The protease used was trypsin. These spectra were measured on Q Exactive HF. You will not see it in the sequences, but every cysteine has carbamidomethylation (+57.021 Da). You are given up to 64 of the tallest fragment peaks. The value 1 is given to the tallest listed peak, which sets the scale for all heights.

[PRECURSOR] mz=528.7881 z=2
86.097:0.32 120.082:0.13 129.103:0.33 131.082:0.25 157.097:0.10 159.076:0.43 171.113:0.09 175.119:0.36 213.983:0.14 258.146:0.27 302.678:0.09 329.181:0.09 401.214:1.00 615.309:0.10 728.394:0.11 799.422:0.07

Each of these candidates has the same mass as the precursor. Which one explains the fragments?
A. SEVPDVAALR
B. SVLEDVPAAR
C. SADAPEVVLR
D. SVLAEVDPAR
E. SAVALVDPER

E: SAVALVDPER. Counting the matched b and y ions gives 1 for A, 1 for B, 2 for C, 1 for D and 8 for E.

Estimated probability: 0.99
Peak assignments: 86.097 (imm L/I) | 131.082 (a(2)) | 159.076 (b(2)) | 171.113 (internal-AV) | 175.119 (y(1)) | 258.146 (b(3)) | 329.181 (b(4)) | 401.214 (y(3)) | 615.309 (y(5)) | 728.394 (y(6)) | 799.422 (y(7))